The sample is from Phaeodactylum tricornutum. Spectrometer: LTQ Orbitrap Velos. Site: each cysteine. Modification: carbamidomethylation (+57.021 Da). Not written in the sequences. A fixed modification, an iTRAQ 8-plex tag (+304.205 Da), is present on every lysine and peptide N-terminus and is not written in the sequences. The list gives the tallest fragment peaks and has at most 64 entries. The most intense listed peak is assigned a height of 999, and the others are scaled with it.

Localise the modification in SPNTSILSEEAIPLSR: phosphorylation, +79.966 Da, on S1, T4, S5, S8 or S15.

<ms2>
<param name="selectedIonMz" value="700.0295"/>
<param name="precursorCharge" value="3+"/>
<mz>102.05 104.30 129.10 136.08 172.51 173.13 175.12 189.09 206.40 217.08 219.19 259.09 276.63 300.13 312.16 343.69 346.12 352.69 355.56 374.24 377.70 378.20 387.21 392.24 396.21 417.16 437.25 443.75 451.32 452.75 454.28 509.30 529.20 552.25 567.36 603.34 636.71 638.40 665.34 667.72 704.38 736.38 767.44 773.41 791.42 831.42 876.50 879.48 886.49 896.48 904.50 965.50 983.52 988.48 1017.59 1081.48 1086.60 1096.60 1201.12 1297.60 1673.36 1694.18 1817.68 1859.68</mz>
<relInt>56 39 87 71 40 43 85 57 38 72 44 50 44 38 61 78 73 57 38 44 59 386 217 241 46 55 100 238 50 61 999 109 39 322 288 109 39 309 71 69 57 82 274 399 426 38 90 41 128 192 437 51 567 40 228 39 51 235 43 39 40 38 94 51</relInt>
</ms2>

The modification is placed on S15, which gives SPNTSILSEEAIPLS(ph)R. The signal assigned to y4 at 552.25, y5 at 665.34 and y6 at 736.38 is compatible with S15 and not with S8. On the basis of y4 at 552.25, b5 at 791.42 and b6 at 904.50, the site that fits is S15, not S5. S15 accounts for y4 at 552.25, b5 at 791.42 and b6 at 904.50, which T4 cannot do.

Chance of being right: 0.99
Marked peaks:
y1 175.12
y4 552.25
y4 2+ 276.63
y5 665.34
y6 736.38
y9 1081.48
b1 392.24
b3 603.34
b4 704.38
b5 791.42
b6 904.50
b7 1017.59
y4-H3PO4 454.28
y5-H3PO4 567.36
y6-H3PO4 638.40
y7-H3PO4 767.44
y8-H3PO4 896.48
y9-H3PO4 983.52
y10-H3PO4 1096.60
b5-H2O 773.41
b6-H2O 886.49
b8-H2O 1086.60
a6 876.50
int. TS 189.09
int. SE 217.08
int. EE 259.09
int. SEE 346.12
int. SEEA 417.16
imm(E) 102.05